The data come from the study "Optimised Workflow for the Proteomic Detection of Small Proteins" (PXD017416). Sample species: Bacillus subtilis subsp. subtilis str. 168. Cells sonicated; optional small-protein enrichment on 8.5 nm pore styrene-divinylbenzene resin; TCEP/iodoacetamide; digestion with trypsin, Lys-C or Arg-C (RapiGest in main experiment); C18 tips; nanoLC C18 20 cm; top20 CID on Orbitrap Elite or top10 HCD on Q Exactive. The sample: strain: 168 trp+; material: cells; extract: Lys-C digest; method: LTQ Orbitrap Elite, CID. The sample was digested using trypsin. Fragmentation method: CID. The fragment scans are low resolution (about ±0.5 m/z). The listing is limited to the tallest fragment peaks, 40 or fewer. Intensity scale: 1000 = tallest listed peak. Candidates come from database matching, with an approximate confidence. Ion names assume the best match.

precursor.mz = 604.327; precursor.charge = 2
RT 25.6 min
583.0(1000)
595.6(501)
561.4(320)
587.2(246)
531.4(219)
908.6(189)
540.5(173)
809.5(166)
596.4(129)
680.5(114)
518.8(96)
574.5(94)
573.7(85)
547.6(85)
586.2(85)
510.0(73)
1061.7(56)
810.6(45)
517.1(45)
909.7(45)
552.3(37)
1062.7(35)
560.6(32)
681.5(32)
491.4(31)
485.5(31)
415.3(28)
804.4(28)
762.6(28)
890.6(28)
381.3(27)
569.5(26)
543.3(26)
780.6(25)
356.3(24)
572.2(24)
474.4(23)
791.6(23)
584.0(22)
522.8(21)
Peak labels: 680.5 = y5, 809.5 = y6, 908.6 = y7, 518.8 = y8(2+), 547.6 = y9(2+), 1061.7 = b9, 531.4 = b9(2+), 791.6 = y6-H2O, 890.6 = y7-H2O, 381.3 = b4-H2O, 595.6 = p-H2O(2+), 681.5 = y5 isotope, 810.6 = y6 isotope, 909.7 = y7 isotope, 1062.7 = b9 isotope
ID: [+43.0058]-AGKVEYRVDK
Confidence: 0.85
Not ruled out: none of these (prob. 0.15)
Calculated monoisotopic mass: 1206.6357 Da; Intensity explained: 38%; Backbone bonds with an ion: 6 of 9; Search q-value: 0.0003; Observed mass: 1206.639 Da; Stretches of unproven order: Y6-D9